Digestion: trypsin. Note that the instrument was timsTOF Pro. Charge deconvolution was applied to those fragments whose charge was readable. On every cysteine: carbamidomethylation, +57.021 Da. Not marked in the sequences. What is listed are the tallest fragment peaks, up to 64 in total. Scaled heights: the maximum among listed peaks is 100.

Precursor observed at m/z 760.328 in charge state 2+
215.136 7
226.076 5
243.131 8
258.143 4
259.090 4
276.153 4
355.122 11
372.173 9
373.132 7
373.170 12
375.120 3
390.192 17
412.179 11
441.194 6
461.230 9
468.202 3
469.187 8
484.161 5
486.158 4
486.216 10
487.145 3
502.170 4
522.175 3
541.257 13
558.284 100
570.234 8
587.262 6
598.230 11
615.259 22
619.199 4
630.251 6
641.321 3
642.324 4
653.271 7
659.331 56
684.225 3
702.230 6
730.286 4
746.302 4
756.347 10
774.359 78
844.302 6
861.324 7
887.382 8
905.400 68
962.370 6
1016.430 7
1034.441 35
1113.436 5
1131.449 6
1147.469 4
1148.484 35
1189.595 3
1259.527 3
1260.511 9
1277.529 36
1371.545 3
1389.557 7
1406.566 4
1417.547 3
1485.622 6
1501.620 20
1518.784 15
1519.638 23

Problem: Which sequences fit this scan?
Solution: LEENEMDTPANEK [confident]

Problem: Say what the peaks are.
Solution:
215.136: a2
243.131: b2
258.143: y2-H2O
259.090: internal-EE
276.153: y2
355.122: internal-EEN-H2O
372.173: b3
373.132: internal-EEN
373.170: y3-NH3
390.192: y3
412.179: internal-PANE
461.230: y4
468.202: b4-H2O
469.187: b4-NH3
486.216: b4
541.257: y5-NH3
558.284: y5
587.262: a5
598.230: b5-NH3
615.259: b5
630.251: y11-H2O^2
641.321: y6-H2O
659.331: y6
746.302: b6
756.347: y7-H2O
774.359: y7
844.302: b7-NH3
861.324: b7
887.382: y8-H2O
905.400: y8
962.370: b8
1016.430: y9-H2O
1034.441: y9
1113.436: b10-NH3
1131.449: y10-NH3
1148.484: y10
1259.527: y11-H2O
1260.511: y11-NH3
1277.529: y11
1389.557: y12-NH3
1406.566: y12
1519.638: precursor

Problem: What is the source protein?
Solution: Equatorin (Eqtn, Q9D9V2), residues 56 to 68.

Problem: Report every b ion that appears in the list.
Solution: b2, b3, b4, b5, b6, b7 and b8.

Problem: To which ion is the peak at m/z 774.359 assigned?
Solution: The peak at m/z 774.359 is the ion y7, which here means the last 7 residues (DTPANEK), charge 1+.

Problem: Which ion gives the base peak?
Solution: That's y5 at m/z 558.284, in other words the last 5 residues (PANEK), charge 1+.